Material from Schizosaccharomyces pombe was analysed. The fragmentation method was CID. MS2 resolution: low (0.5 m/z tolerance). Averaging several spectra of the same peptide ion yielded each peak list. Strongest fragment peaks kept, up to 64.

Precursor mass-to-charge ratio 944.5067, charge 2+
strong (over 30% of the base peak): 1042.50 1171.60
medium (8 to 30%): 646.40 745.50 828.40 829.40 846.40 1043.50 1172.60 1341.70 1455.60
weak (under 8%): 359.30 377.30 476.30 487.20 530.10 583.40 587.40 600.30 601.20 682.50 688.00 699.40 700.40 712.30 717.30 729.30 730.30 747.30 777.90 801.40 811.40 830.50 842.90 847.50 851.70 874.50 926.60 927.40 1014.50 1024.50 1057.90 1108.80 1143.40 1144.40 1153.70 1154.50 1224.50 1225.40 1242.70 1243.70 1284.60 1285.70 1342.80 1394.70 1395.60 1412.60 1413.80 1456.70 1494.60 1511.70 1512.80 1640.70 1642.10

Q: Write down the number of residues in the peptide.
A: Length: 18 residues.

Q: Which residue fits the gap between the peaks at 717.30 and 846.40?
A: Spacing 129.10 -> glutamate (E), residue mass 129.04.

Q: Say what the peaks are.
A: y3 (377.30) | y4 (476.30) | y6 (646.40) | y7 (745.50) | y8 (874.50) | y10 (1042.50) | y11 (1171.60) | y12 (1284.60) | y13 (1341.70) | y14 (1455.60) | y15^2+ (777.90) | b7 (717.30) | b8 (846.40) | b10 (1014.50) | b11 (1143.40) | b12 (1242.70) | b14 (1412.60) | b15 (1511.70) | b16 (1640.70) | y3-H2O (359.30) | y10-H2O (1024.50) | y11-H2O (1153.70) | b5-NH3 (530.10) | b6-NH3 (587.40) | b7-H2O (699.40) | b7-NH3 (700.40) | b8-H2O (828.40) | b8-NH3 (829.40) | b12-H2O (1224.50) | b14-H2O (1394.70) | b14-NH3 (1395.60) | b8-NH3 isotope (830.50) | b8 isotope (847.50) | y10 isotope (1043.50) | b11 isotope (1144.40) | y11 isotope (1172.60) | b12 isotope (1243.70) | y12 isotope (1285.70) | y13 isotope (1342.80) | y14 isotope (1456.70) | b15 isotope (1512.80)

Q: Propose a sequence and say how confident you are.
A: VSFVNGLEPAEVGIVETK, high

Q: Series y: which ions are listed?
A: y3, y4, y6, y7, y8, y10, y11, y12, y13, y14 and y15.